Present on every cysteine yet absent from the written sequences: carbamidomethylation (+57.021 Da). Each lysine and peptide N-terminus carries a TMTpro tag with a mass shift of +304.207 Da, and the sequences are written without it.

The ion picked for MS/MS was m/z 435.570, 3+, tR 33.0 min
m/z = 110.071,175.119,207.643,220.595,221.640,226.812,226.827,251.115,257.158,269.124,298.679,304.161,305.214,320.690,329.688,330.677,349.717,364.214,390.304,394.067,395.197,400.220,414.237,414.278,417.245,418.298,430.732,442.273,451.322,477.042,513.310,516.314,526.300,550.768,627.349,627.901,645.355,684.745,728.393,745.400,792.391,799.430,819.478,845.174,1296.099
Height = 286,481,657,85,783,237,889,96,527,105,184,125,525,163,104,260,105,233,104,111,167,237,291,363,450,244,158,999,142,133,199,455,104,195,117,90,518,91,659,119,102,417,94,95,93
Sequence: HAM[+15.9949]EVLER
Confidence: confident
Modified residues: oxidation on M3; Formula: C49[13C]7H94N14[15N]2O17S; Calculated monoisotopic mass: 1303.6879 Da; Explained intensity: 63%; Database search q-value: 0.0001; Taxon: Bdellovibrio bacteriovorus; Precursor neutral mass: 1303.688 Da; Stretches of unproven order: none
Marked peaks: [(442.273, "b1"), (221.640, "b1²⁺"), (728.393, "y6-CH4SO"), (257.158, "b2²⁺"), (305.214, "tag ion"), (645.355, "y5"), (175.119, "y1"), (516.314, "y4"), (417.245, "y3"), (799.430, "y7-CH4SO"), (414.278, "a1"), (414.237, "prec-CH4SO³⁺"), (110.071, "immonium H"), (330.677, "b3²⁺"), (400.220, "y3-NH3"), (513.310, "b2"), (395.197, "b4²⁺"), (304.161, "y2"), (627.349, "y5-H2O"), (792.391, "y6")]

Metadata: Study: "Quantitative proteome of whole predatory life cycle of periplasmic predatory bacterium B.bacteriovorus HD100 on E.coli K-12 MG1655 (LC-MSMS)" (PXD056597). The biological source of the sample is Bdellovibrio bacteriovorus HD100. Sample details: strain: HD100 and K-12 MG1655; material: cell pellet; genotype: wild type; medium: Ca/HEPES buffer. Proteolysis was carried out with trypsin. Source instrument: Orbitrap Fusion Lumos.